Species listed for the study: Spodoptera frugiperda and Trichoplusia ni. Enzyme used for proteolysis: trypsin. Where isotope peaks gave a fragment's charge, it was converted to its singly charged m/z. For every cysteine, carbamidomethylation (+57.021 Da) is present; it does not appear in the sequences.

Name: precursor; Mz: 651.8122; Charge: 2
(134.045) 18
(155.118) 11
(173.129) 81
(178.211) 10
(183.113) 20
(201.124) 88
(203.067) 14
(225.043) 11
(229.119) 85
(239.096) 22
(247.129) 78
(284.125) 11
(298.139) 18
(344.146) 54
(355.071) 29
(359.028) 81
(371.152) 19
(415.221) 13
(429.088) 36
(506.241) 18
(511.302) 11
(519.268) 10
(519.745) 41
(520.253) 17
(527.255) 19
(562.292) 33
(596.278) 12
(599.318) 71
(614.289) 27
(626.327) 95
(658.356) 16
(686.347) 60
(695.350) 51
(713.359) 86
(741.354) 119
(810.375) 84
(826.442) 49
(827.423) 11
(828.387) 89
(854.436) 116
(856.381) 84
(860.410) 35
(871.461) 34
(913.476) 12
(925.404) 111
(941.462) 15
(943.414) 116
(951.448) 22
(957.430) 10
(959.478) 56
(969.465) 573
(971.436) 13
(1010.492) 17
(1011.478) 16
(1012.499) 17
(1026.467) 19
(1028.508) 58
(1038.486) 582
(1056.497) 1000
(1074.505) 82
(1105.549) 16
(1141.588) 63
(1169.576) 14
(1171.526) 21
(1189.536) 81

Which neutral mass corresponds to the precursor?
1301.610 Da. Working: subtract the proton mass 1.00728 from the m/z, then multiply by 2.

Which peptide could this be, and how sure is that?
IDDVRSPADSID (99%)

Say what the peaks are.
134.045,y1
247.129,y2
860.410,y8
959.478,y9
1074.505,y10
1189.536,y11
229.119,b2
344.146,b3
599.318,b5
686.347,b6
854.436,b8
969.465,b9
1056.497,b10
1169.576,b11
941.462,y9-H2O
1171.526,y11-H2O
951.448,b9-H2O
1038.486,b10-H2O
519.745,b10-H2O 2+
201.124,a2
658.356,a6
826.442,a8
1028.508,a10
1141.588,a11
203.067,DS internal
284.125,PAD internal